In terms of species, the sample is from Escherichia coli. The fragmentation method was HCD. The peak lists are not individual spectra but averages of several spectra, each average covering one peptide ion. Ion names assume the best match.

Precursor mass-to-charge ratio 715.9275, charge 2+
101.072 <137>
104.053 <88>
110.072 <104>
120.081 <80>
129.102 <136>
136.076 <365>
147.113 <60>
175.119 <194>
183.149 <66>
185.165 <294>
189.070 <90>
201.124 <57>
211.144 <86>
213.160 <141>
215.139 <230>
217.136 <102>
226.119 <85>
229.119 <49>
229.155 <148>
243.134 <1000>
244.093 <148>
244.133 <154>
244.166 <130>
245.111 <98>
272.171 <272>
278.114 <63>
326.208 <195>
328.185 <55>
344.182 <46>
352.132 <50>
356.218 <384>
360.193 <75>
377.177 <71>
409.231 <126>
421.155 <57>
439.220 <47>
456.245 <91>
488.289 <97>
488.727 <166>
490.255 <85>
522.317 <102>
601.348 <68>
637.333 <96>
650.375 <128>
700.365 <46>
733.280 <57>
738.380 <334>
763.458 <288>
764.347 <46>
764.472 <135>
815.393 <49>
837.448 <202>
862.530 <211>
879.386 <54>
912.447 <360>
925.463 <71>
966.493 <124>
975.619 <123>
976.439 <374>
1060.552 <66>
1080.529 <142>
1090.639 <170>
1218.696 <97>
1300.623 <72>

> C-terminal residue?
Arginine, symbol R.

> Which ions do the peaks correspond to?
175.12 y(1) +R, 272.17 y(2) +P, 409.23 y(3) +H, 522.32 y(4) +L, 650.38 y(5) +Q, 763.46 y(6) +L, 862.53 y(7) +V, 975.62 y(8) +L, 1090.64 y(9) +D, 1218.70 y(10) +Q, 213.16 b(2) +VL, 456.25 b(4) +QD, 439.22 b(4)-NH3, 185.17 a(2), 328.19 int DLV, 101.07 immonium Q, 110.07 immonium H, 764.47 y(6) isotope

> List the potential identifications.
* VLQDLVLQLHPR: confident, 99%